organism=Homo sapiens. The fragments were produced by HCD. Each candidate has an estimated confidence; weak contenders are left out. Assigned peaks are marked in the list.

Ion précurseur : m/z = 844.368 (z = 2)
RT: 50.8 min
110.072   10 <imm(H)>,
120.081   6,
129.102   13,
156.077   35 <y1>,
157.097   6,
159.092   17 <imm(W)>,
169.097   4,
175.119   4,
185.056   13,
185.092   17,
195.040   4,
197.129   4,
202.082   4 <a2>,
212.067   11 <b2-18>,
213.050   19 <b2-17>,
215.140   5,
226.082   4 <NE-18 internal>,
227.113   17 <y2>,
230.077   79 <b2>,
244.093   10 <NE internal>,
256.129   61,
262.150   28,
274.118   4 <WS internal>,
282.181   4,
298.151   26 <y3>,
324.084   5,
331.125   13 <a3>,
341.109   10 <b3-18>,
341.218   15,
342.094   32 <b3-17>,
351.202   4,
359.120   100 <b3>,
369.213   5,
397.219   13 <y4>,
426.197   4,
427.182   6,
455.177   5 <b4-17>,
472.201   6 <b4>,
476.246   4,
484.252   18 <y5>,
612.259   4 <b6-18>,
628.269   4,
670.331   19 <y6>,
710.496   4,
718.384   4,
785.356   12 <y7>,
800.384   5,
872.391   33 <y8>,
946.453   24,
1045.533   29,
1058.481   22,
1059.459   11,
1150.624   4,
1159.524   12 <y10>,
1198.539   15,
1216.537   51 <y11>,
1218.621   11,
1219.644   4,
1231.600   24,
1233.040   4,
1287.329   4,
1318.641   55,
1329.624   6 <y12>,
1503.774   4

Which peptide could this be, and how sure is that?
DNEIGTWSDWSVAAH
Chance of being right: 99%

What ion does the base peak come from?
At m/z 359.120: b3, corresponding to the first 3 residues (DNE), charge 1+.

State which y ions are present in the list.
y1, y2, y3, y4, y5, y6, y7, y8, y10, y11 and y12.